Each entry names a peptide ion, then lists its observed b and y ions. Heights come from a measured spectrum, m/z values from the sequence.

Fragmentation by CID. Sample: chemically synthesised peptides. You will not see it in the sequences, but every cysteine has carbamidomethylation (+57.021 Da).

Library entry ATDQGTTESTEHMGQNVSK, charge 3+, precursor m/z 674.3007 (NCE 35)
288.119 20 b3+
416.178 40 b4+
450.721 20 y8++
473.199 20 b5+
565.767 40 y10++
574.247 30 b6+
575.315 20 y5+
609.283 120 y11++
629.763 30 b12++
632.336 30 y6+
724.328 210 y13++
763.377 20 y7+
774.852 100 y14++
803.362 889 y15++
804.337 170 b8+
867.392 300 y16++
894.379 20 b17++
900.436 20 y8+
924.905 999 y17++
937.895 30 b18++
975.429 20 y18++

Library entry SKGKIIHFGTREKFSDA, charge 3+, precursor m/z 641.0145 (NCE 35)
216.134 60 b2+
292.114 20 y3+
382.742 30 b7++
401.251 30 b4+
426.714 10 y7++
439.182 50 y4+
456.277 60 b8++
484.787 10 b9++
505.749 40 y9++
514.335 50 b5+
535.311 40 b10++
567.277 60 y5+
579.283 180 y10++
613.362 100 b11++
627.419 50 b6+
647.812 50 y11++
677.883 30 b12++
696.320 40 y6+
704.354 180 y12++
741.931 80 b13++
760.896 260 y13++
764.478 50 b7+
815.465 70 b14++
824.944 140 y14++
852.421 20 y7+
853.455 999 y15++
858.981 40 b15++
911.546 40 b8+
916.494 60 b16++
917.502 30 y16++
953.469 20 y8+
968.568 70 b9+
1010.490 70 y9+
1069.615 20 b10+
1157.559 50 y10+
1294.617 20 y11+

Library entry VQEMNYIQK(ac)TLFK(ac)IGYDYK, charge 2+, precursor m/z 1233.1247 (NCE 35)
357.177 20 b3+
425.203 90 y3+
488.217 20 b4+
588.266 110 y4+
602.260 30 b5+
645.288 999 y5+
730.395 30 y11++
758.372 609 y6+
765.324 70 b6+
850.967 10 y13++
878.408 110 b7+
910.984 20 b14++
928.477 789 y7+
932.498 30 y14++
989.520 80 y15++
1006.466 60 b8+
1075.546 749 y8+
1078.540 10 b17++
1119.561 20 y17++
1160.072 90 b18++
1176.572 210 b9+
1183.590 20 y18++
1188.630 410 y9+
1277.620 90 b10+
1289.678 599 y10+
1390.703 150 b11+
1459.783 370 y11+
1537.772 220 b12+
1587.842 509 y12+
1700.926 270 y13+
1707.877 280 b13+
1820.962 360 b14+
1863.989 90 y14+
1877.983 50 b15+
1978.032 70 y15+

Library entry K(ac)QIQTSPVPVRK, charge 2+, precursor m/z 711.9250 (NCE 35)
299.171 310 b2+
303.214 60 y2+
391.748 10 y7++
402.282 20 y3+
412.255 210 b3+
413.227 60 b7++
499.335 999 y4+
511.287 20 b9++
540.314 100 b4+
560.822 20 b10++
562.843 70 y10++
598.404 30 y5+
626.872 30 y11++
638.872 70 b11++
641.362 80 b5+
695.456 679 y6+
728.394 40 b6+
782.488 330 y7+
825.446 20 b7+
883.536 350 y8+
924.515 170 b8+
1011.595 370 y9+
1120.636 40 b10+
1124.679 370 y10+
1252.737 10 y11+
1276.737 40 b11+

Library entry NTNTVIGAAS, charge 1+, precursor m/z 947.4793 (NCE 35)
418.230 40 y5+
431.188 10 b4+
517.298 20 y6+
530.257 60 b5+
618.346 20 y7+
643.341 200 b6+
700.362 40 b7+
732.389 10 y8+
771.400 340 b8+
842.437 999 b9+

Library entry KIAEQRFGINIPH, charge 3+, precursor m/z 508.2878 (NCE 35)
156.077 60 y1+
242.186 20 b2+
253.130 230 y2+
363.716 10 b6++
442.266 40 b4+
465.761 20 b8++
480.257 20 y4+
522.303 20 b9++
541.299 290 y9++
579.325 100 b10++
605.820 60 y10++
635.867 230 b11++
641.339 629 y11++
650.362 20 y6+
684.393 210 b12++
697.881 999 y12++
797.430 10 y7+

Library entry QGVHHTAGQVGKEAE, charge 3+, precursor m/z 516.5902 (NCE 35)
186.087 138 b2+
219.098 34 y2+
285.156 69 b3+
316.666 34 y6++
330.664 69 b6++
348.140 52 y3+
366.183 258 b7++
394.694 155 b8++
409.206 52 y8++
422.215 52 b4+
444.725 138 y9++
458.723 947 b9++
476.235 52 y4+
495.249 224 y10++
508.257 672 b10++
533.257 723 y5+
536.768 86 b11++
559.274 86 b5+
563.778 121 y11++
600.815 86 b12++
632.325 999 y6+
660.321 52 b6+
665.337 172 b13++
681.842 620 y13++
700.855 620 b14++
710.352 17 y14++
731.358 103 b7+
760.384 34 y7+
788.380 69 b8+
817.405 258 y8+
888.442 52 y9+
916.438 69 b9+
989.490 17 y10+